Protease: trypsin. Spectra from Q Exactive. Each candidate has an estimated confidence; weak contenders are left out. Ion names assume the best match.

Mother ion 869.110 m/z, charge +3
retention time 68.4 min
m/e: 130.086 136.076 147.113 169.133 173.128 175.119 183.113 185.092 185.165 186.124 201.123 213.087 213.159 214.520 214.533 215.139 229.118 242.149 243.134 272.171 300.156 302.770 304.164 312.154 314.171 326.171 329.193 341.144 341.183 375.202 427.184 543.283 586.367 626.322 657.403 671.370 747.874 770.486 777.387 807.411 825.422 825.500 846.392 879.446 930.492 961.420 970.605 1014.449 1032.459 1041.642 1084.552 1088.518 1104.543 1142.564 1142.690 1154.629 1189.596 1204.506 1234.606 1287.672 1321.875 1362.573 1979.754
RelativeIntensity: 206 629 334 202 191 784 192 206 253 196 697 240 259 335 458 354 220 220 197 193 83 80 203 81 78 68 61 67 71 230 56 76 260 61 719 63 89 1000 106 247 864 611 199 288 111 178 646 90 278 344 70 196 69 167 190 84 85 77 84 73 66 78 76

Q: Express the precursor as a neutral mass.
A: 2604.308 Da, where the mass equals 3 times (m/z − 1.00728).

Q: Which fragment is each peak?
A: {"y1+ +R": 175.119, "y5+": 586.367, "y6+ +A": 657.403, "y7+ +L": 770.486, "y9+ +TV": 970.605, "y10+ +A": 1041.642, "y11+ +T": 1142.690, "b2+ +EV": 229.118, "b3+ +A": 300.156, "b5+ +SR": 543.283, "b8+ +TSD": 846.392, "b9+ +N[+0.9840]": 961.420, "b10+ +A": 1032.459, "b12+ +GD": 1204.506, "b14+ +GT": 1362.573, "b6-H2O+": 626.322, "b10-H2O+": 1014.449, "a2+": 201.123}

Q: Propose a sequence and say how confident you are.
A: EVASRTSDN[+0.9840]AGDGTTTATVLAQAIVR
Estimated confidence: 0.99
Could also be: none

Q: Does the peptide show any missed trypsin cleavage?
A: Missed cleavage count: 1; located after R5.

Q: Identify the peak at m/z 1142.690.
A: What appears at m/z 1142.690 is y11+, namely the last 11 residues (TATVLAQAIVR), charge 1+.

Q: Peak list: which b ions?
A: b2, b3, b5, b8, b9, b10, b12 and b14.